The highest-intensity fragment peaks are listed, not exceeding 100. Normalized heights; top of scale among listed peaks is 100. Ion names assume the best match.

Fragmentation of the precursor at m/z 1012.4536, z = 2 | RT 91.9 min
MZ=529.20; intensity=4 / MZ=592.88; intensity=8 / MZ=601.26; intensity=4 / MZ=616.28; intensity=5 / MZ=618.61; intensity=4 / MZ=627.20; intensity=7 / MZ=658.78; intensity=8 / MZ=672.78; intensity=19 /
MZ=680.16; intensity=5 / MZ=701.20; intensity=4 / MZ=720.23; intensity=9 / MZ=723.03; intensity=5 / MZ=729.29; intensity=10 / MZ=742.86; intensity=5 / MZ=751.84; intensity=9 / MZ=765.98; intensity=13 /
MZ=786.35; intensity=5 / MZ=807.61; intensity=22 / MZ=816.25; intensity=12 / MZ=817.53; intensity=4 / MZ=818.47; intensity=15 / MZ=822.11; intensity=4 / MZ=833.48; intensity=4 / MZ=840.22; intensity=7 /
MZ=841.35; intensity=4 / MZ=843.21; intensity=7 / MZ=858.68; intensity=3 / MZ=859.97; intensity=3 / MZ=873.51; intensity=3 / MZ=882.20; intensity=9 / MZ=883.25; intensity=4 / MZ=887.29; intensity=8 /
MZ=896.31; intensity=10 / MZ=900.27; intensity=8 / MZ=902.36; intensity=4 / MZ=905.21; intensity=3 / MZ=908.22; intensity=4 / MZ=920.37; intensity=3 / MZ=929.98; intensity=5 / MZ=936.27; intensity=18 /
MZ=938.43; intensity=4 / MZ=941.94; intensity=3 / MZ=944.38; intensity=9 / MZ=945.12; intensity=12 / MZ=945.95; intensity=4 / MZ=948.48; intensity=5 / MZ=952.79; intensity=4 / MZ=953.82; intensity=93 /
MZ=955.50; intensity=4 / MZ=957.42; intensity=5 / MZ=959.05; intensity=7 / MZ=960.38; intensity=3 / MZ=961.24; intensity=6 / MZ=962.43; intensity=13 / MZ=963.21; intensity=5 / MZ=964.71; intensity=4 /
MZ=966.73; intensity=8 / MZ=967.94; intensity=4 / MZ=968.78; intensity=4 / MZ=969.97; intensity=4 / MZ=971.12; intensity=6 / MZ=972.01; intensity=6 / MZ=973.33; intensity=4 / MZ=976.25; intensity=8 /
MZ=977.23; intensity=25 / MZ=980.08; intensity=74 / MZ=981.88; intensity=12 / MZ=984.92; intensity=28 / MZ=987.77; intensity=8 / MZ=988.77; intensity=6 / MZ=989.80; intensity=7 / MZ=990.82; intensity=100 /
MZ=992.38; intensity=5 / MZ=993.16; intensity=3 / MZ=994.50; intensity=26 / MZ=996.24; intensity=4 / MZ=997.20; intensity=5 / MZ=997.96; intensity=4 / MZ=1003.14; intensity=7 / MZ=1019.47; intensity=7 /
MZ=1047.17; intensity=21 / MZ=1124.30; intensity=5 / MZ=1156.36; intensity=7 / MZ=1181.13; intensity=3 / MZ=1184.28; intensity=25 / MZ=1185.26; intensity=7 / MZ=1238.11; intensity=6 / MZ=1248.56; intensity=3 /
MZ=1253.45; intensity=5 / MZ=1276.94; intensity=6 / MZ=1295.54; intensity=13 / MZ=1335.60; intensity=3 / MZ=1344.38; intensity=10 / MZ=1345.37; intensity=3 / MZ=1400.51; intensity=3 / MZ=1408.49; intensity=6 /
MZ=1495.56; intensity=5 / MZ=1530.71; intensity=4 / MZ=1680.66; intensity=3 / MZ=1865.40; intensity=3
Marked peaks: b3 (529.20); b10++ (592.88); b4 (616.28); b11++ (672.78); y5 (680.16); a5 (701.20); b5 (729.29); b12++ (765.98); b6 (786.35); b13++ (816.25); y6-H2O (822.11); y6 (840.22); y6 isotope (841.35); b7 (843.21); b8-H2O (882.20); b14++ (896.31); b8 (900.27); b15++ (953.82); y7 (977.23); b9 (1047.17); y8 (1124.30); b10 (1184.28); b10 isotope (1185.26); y11 (1295.54); b11 (1344.38); b11 isotope (1345.37); y12 (1408.49); y13 (1495.56); b12 (1530.71); y15 (1680.66)
ID: [+229.1629]-NANSLGGGFHC[+57.0215]WTC[+57.0215]DV
Probability: 0.99
Modified residues: a TMT 6/10/11-plex tag on the N-terminus, carbamidomethylation on C11 and carbamidomethylation on C14; Theoretical neutral mass: 2022.8879 Da; Explained intensity: 36%; Protein match: Glycine amidinotransferase, mitochondrial (GATM, P50440); Species: Homo sapiens; Observed mass: 2022.893 Da; Peptide ends: one end was not made by the enzyme; Order taken from the database: A2-N3

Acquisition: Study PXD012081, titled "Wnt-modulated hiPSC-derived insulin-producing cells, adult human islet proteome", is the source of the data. The sample originates from Homo sapiens. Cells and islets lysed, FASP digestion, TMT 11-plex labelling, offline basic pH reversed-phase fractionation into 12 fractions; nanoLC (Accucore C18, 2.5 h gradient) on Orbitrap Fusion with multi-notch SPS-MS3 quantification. Experimental condition: run type: fraction series; material: hiPSC-derived pancreatic endocrine cells and adult pancreatic islets (mixed in TMT pool); extract: basic pH reversed-phase peptide fraction. For digestion, trypsin was used. Instrument: Orbitrap Fusion, CID. The fragment scans are low resolution (about ±0.5 m/z).